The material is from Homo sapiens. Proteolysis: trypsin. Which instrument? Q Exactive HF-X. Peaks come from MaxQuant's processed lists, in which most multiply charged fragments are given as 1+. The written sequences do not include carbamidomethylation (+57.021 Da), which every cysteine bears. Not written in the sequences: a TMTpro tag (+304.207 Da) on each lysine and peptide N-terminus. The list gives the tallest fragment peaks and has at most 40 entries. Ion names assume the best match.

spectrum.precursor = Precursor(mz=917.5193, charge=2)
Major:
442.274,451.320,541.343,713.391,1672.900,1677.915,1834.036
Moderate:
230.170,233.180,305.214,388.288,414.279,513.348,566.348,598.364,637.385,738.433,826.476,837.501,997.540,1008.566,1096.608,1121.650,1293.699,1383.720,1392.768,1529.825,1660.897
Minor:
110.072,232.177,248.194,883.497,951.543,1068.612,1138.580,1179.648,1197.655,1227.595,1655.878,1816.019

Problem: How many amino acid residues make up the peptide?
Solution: It contains 12 residues.

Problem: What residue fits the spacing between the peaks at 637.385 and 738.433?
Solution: The peaks are 101.048 apart, matching threonine (T) with residue mass 101.048.

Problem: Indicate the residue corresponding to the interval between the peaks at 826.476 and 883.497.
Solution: That is a gap of 57.021, so it matches glycine (G) (residue mass 57.021).

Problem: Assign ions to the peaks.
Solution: y1 (451.320) | y2 (566.348) | y3 (637.385) | y4 (738.433) | y5 (837.501) | y6 (951.543) | y7 (1008.566) | y8 (1121.650) | y10 (1293.699) | y11 (1392.768) | b1 (442.274) | b2 (541.343) | b3 (598.364) | b4 (713.391) | b5 (826.476) | b6 (883.497) | b7 (997.540) | b8 (1096.608) | b9 (1197.655) | b11 (1383.720) | b9-H2O (1179.648) | a1 (414.279) | a2 (513.348) | a8 (1068.612) | parent (1834.036) | immonium H (110.072) | intact tag (305.214)

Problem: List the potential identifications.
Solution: HVGDLGNVTADK (very high, 99%)

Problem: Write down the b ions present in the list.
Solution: b1, b2, b3, b4, b5, b6, b7, b8, b9 and b11.

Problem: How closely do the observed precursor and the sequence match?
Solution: The mass error is -0.1 ppm, as the calculated m/z is 917.5194.

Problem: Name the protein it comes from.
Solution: Superoxide dismutase [Cu-Zn] (SOD1, P00441), residues 81 to 92.